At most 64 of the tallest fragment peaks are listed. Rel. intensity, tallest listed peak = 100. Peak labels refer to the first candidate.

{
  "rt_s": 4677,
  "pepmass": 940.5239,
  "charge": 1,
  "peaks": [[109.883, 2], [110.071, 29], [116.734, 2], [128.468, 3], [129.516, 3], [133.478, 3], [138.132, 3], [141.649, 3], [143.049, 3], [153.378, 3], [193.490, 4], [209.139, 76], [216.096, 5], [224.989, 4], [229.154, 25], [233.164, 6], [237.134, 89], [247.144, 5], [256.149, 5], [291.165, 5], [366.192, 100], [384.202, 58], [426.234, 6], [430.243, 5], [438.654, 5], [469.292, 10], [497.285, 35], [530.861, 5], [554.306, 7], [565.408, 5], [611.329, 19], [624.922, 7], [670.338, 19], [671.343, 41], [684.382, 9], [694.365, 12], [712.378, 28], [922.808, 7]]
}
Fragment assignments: 110.071 is immonium H, 209.139 is a2+, 216.096 is int. GGT, 229.154 is y2+, 237.134 is b2+, 247.144 is int. VF, 384.202 is b3+, 426.234 is y5-H2O+, 469.292 is a4+, 497.285 is b4+, 554.306 is b5+, 611.329 is b6+, 684.382 is a7+, 694.365 is b7-H2O+, 712.378 is b7+
Suggested sequence: HVFIGGTPL
Probability correct: 0.99
Modifications: none
Elemental formula: C45H69N11O11
Error: -1.3 ppm
Share of listed intensity explained: 63%
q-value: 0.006
Species: Homo sapiens
Order not fixed by the main ion series: H1-V2, P8-L9

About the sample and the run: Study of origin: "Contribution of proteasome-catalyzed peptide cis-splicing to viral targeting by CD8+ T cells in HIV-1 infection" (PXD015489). Organism: Homo sapiens. The peptides were not produced by a protease digestion step. Run on Orbitrap Fusion Lumos.